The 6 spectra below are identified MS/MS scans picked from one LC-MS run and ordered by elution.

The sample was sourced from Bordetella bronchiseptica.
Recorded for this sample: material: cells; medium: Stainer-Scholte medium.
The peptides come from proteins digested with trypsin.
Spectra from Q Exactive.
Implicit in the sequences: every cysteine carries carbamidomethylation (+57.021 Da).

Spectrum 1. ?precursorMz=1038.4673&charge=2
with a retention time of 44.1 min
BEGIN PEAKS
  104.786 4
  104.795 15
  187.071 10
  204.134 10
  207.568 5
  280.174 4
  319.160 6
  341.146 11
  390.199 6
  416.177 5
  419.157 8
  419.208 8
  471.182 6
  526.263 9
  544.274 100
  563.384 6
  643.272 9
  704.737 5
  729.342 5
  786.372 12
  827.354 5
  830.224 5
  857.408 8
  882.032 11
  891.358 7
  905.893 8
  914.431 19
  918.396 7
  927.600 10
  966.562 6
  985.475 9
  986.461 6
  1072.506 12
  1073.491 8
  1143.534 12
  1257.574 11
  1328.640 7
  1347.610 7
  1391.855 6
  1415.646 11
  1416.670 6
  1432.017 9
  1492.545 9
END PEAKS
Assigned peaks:
  187.071 internal GE
  204.134 y2
  319.160 y3
  341.146 internal PGAD
  390.199 y4
  526.263 y6-H2O
  544.274 y6
  643.272 b8-H2O
  729.342 y8
  786.372 y9
  857.408 y10
  914.431 y11
  985.475 y12
  1072.506 y13
  1143.534 y14
  1257.574 y15
  1415.646 y17
Call: TASGEGSASANASAGAGGQPGADGK
Confidence: very strong
Elemental formula: C80H130N28O37
Monoisotopic mass: 2074.9152 Da
Mass error: +2.3 ppm
Intensity explained: 59%
Order taken from the database: T1-A8, S9-A10, G18-Q19, P20-G21, G24-K25

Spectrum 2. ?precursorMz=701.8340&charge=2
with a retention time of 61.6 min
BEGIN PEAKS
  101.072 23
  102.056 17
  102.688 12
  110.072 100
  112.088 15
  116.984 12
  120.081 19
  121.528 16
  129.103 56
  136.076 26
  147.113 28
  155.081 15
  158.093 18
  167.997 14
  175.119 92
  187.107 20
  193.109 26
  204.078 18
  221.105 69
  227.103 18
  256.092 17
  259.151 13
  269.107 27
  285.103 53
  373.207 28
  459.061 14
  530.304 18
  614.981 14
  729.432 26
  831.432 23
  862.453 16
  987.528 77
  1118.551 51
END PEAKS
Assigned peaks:
  102.056 E immonium
  110.072 H immonium
  112.088 R-NH3 immonium
  158.093 y1-NH3
  175.119 y1
  221.105 b2-CH4SO
  269.107 internal HM
  285.103 b2
  530.304 y5
  831.432 y8
  987.528 y10
  1118.551 y11
Call: M(+15.99)HMGVTAENVAAR
Confidence: strong
Elemental formula: C56H95N19O19S2
Monoisotopic mass: 1401.6493 Da
Mass error: +3.0 ppm
Intensity explained: 56%
Order taken from the database: M1-H2, G4-V5, T6-E8, N9-A12

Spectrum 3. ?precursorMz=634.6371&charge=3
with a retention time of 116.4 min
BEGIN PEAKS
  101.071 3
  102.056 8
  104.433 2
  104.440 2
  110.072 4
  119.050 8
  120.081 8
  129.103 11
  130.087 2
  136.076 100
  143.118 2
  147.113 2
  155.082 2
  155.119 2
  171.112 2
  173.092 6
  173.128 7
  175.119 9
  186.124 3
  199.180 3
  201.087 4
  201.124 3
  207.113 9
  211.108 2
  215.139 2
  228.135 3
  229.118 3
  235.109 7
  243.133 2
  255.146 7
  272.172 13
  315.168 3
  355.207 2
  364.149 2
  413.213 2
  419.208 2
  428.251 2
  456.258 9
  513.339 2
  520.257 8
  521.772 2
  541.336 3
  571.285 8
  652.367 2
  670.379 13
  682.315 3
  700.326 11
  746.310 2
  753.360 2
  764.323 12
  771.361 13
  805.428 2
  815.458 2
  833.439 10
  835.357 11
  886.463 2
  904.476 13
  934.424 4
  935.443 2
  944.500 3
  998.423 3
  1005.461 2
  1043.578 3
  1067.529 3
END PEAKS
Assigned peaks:
  102.056 E immonium
  136.076 Y immonium
  143.118 internal AV-CO
  171.112 internal AV
  173.092 internal AE-CO
  175.119 y1
  201.087 internal AE
  201.124 internal VE-CO
  207.113 internal YA-CO
  211.108 internal VE-H2O
  215.139 internal EL-CO
  229.118 internal VE
  235.109 internal YA
  243.133 internal EL
  255.146 y2-NH3
  272.172 y2
  355.207 y3-CH4SO
  364.149 internal EYA
  419.208 y3
  428.251 b4
  456.258 y4-CH4SO
  513.339 a5
  520.257 y4
  541.336 b5
  571.285 y5-CH4SO
  652.367 b6-H2O
  670.379 b6
  700.326 y6-CH4SO
  746.310 y6-H2O
  764.323 y6
  771.361 y7-CH4SO
  833.439 b7
  835.357 y7
  886.463 b8-H2O
  904.476 b8
  934.424 y8-CH4SO
  998.423 y8
  1005.461 y9-CH4SO
  1067.529 b9
Call: KAVELEYAYAEDTM(+15.99)PR
Confidence: very strong
Elemental formula: C83H128N20O29S
Monoisotopic mass: 1900.8877 Da
Mass error: +0.9 ppm
Intensity explained: 79%
Order taken from the database: K1-E4, E11-D12

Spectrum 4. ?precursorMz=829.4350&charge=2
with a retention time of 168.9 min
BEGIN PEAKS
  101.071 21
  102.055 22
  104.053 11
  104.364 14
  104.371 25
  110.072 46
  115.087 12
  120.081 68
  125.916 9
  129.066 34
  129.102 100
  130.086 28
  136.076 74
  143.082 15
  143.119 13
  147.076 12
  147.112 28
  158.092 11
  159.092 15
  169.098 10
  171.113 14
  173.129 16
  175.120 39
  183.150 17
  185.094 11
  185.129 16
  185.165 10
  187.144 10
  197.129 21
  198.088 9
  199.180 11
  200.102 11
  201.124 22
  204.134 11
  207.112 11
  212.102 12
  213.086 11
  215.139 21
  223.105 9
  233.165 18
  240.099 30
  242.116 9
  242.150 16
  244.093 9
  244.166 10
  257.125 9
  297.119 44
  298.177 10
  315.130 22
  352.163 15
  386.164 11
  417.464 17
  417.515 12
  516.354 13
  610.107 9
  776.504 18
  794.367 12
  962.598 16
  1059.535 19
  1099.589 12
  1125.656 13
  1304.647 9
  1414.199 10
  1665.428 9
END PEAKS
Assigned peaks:
  101.071 Q immonium
  102.055 a1
  104.053 M immonium
  120.081 F immonium
  129.102 y1-H2O
  130.086 y1-NH3
  136.076 Y immonium
  147.112 y1
  240.099 b2-H2O
  242.150 internal IAG
  297.119 b3-H2O
  315.130 b3
  516.354 y5
  776.504 y7
  962.598 y9
  1125.656 y10
Call: EQGMSYSVFIAGLKK
Confidence: strong
Elemental formula: C75H120N18O22S
Monoisotopic mass: 1656.8545 Da
Mass error: +0.6 ppm
Intensity explained: 43%
Order taken from the database: E1-G3, M4-S5, S7-V8, F9-I10, A11-K14

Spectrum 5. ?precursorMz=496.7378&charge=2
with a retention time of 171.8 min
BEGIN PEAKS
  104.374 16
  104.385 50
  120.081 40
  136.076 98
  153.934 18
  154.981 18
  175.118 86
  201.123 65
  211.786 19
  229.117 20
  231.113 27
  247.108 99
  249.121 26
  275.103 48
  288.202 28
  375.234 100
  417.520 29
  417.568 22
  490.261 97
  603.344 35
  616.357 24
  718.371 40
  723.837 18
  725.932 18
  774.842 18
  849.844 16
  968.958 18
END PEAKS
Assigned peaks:
  136.076 Y immonium
  175.118 y1
  201.123 internal SL
  229.117 internal DL
  247.108 a2
  275.103 b2
  288.202 y2
  375.234 y3
  490.261 y4
  603.344 y5
  718.371 y6
Call: (-17.03)-QYDLDSLR
Confidence: very strong
Elemental formula: C43H65N11O16
Monoisotopic mass: 991.4611 Da
Mass error: -0.0 ppm
Intensity explained: 65%
Order taken from the database: Q1-Y2

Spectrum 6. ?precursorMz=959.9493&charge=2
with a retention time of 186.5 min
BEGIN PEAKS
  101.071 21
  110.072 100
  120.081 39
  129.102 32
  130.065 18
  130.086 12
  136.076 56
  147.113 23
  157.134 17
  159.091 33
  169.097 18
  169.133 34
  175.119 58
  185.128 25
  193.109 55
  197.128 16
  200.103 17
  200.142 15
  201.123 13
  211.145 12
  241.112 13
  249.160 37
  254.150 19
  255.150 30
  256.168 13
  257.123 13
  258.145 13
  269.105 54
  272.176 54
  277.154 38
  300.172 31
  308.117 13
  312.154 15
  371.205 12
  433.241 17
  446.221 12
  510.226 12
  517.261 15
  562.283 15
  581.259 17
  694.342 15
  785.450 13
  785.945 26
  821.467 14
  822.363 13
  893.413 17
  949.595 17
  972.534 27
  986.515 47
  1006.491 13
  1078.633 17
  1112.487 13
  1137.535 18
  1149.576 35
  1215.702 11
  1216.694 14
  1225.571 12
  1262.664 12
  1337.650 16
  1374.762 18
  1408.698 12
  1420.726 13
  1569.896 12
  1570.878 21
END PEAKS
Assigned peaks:
  110.072 H immonium
  129.102 y1-H2O
  130.086 y1-NH3
  147.113 y1
  159.091 W immonium
  241.112 a2
  258.145 y2-H2O
  269.105 b2
  308.117 b3-H2O
  446.221 y4-CH4SO
  510.226 y4
  517.261 y5-CH4SO
  581.259 y5
  694.342 y6
  1112.487 b10
  1225.571 b11
Call: HMGWTEAADLIIASM(+15.99)EK
Confidence: strong
Elemental formula: C83H131N21O27S2
Monoisotopic mass: 1917.8965 Da
Mass error: -6.5 ppm
Intensity explained: 26%
Order taken from the database: H1-M2, G3-L10, S14-E16
Probable second peptide in the scan: AIAAGQASLMLAGGVESMSR [z=2] - y1 175.119, b2 185.128, b3 256.168, y9 893.413, y10 1006.491, y11 1137.535, y13 1337.650, y14 1408.698